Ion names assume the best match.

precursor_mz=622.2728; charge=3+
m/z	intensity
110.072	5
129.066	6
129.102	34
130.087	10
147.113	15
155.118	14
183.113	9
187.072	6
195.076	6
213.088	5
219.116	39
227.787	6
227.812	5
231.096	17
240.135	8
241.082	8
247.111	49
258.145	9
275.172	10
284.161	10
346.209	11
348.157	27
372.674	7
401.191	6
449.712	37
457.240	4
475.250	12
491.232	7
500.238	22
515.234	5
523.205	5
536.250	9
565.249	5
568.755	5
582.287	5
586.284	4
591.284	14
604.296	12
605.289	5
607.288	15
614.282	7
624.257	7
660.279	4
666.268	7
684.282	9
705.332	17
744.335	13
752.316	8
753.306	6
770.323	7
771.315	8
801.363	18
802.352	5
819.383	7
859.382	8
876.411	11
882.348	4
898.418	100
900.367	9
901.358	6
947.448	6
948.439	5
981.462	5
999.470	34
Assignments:
m/z 147.113: y1 +K
m/z 275.172: y2 +Q
m/z 346.209: y3 +A
m/z 475.250: y4 +E
m/z 604.296: y5 +E
m/z 705.332: y6 +T
m/z 819.383: y7 +N
m/z 876.411: y8 +G
m/z 947.448: y9 +A
m/z 129.102: y1-H2O
m/z 130.087: y1-NH3
m/z 258.145: y2-NH3
m/z 457.240: y4-H2O
m/z 586.284: y5-H2O
m/z 801.363: y7-H2O
m/z 802.352: y7-NH3
m/z 401.191: y7-H2O++
m/z 859.382: y8-NH3
m/z 241.082: b2-H2O
m/z 684.282: b6-H2O
m/z 771.315: b7-H2O
m/z 900.367: b8-H2O
m/z 231.096: a2
Possible sequences:
1) EEGEKESEAGNTEEAQK	confident
Mass error: -0.2 ppm | Intensity explained: 32% | Cleavages seen: 9 of 16 | From protein: Protein FAM114A2 (Fam114a2, Q8VE88) | Residues: 348-364 | Organism: Mus musculus | Precursor neutral mass: 1863.797 Da

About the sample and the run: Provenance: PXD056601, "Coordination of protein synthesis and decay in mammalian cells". In terms of species, the sample is from Mus musculus. Digested with trypsin. Instrument: Orbitrap Exploris 480 (fragmentation by HCD).